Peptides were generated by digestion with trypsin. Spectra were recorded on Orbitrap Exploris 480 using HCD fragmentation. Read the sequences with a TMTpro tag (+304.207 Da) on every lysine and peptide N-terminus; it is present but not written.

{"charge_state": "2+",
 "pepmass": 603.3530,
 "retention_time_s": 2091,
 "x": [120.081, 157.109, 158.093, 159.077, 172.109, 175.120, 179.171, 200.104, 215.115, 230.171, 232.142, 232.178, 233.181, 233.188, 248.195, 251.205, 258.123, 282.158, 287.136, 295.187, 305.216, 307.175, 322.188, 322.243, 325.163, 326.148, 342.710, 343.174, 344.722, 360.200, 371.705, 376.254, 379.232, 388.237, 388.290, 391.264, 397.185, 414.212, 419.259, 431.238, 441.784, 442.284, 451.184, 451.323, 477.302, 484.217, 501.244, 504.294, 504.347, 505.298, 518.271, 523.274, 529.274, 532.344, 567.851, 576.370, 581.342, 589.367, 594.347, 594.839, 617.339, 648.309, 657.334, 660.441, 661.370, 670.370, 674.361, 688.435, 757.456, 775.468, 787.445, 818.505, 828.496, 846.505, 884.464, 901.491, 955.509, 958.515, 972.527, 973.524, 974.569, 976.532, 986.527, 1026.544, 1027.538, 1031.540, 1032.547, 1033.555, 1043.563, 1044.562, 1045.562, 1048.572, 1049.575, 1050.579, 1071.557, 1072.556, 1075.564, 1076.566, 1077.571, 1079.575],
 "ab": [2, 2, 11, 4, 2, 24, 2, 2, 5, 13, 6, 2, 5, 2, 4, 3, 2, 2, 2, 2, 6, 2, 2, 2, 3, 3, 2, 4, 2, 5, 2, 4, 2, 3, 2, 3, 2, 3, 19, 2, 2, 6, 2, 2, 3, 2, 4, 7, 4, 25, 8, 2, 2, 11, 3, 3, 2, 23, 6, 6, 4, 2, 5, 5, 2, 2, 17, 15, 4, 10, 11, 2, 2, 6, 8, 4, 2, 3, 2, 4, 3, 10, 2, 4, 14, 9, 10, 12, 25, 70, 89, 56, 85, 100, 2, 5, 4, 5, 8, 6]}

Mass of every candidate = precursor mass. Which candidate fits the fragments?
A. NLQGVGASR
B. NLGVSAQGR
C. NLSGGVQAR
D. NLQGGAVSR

Answer: B
Compare the matched b and y ions: 5 for A, 15 for B, 5 for C and 5 for D.

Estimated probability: 0.99
Peaks accounted for: 157.11 -> y1-H2O+, 158.09 -> y1-NH3+, 175.12 -> y1+, 215.12 -> y2-NH3+, 232.14 -> y2+, 287.14 -> SAQ internal, 305.22 -> intact tag, 343.17 -> y3-NH3+, 360.20 -> y3+, 391.26 -> a1+, 414.21 -> y4-NH3+, 419.26 -> b1+, 431.24 -> y4+, 501.24 -> y5-NH3+, 504.35 -> a2+, 518.27 -> y5+, 532.34 -> b2+, 589.37 -> b3+, 594.35 -> p-H2O++, 594.84 -> p-NH3++, 617.34 -> y6+, 657.33 -> y7-NH3+, 660.44 -> a4+, 674.36 -> y7+, 688.44 -> b4+, 757.46 -> b5-H2O+, 775.47 -> b5+, 787.45 -> y8+, 818.51 -> a6+, 828.50 -> b6-H2O+, 846.51 -> b6+, 974.57 -> b7+